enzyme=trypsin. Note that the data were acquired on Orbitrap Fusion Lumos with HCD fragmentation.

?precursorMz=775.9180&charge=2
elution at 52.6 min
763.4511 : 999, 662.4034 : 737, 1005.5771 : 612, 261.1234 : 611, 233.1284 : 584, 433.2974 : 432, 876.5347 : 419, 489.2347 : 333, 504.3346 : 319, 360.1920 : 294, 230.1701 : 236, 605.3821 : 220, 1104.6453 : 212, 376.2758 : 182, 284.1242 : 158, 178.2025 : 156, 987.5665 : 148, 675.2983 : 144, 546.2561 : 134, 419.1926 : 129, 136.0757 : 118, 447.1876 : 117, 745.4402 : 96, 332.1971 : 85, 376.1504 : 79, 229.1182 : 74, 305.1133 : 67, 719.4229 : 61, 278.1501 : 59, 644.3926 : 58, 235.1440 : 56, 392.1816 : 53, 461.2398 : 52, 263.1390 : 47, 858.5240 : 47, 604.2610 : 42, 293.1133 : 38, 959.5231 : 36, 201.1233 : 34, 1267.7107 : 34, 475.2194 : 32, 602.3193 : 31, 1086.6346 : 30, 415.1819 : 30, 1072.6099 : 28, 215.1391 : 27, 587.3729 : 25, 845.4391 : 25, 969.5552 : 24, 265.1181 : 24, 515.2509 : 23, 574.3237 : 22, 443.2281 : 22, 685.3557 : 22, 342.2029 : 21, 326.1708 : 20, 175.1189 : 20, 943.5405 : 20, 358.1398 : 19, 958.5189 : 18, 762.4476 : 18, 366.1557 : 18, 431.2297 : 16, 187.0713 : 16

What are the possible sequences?
ADPYVEITGTAGK(+229.16)
Certainty: 99%

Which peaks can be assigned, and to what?
136.0757 → imm(Y)
187.0713 → b2
201.1233 → internal VE-CO
215.1391 → internal IT
229.1182 → internal VE
230.1701 → tag ion
233.1284 → internal PY-CO
235.1440 → internal YV-CO
261.1234 → internal PY
263.1390 → internal YV
284.1242 → b3
342.2029 → internal VEI
360.1920 → internal PYV
376.1504 → internal DPY
376.2758 → y1
392.1816 → internal YVE
419.1926 → a4
433.2974 → y2
447.1876 → b4
475.2194 → internal DPYV
489.2347 → internal PYVE
504.3346 → y3
546.2561 → b5
587.3729 → y4-H2O
602.3193 → internal PYVEI
605.3821 → y4
644.3926 → y5-H2O
662.4034 → y5
675.2983 → b6
745.4402 → y6-H2O
763.4511 → y6
858.5240 → y7-H2O
876.5347 → y7
987.5665 → y8-H2O
1005.5771 → y8
1086.6346 → y9-H2O
1104.6453 → y9
1267.7107 → y10

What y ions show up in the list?
y1, y2, y3, y4, y5, y6, y7, y8, y9 and y10.

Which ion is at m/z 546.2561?
The peak at m/z 546.2561 is assigned to b5, which represents the first 5 residues (ADPYV), charge 1+.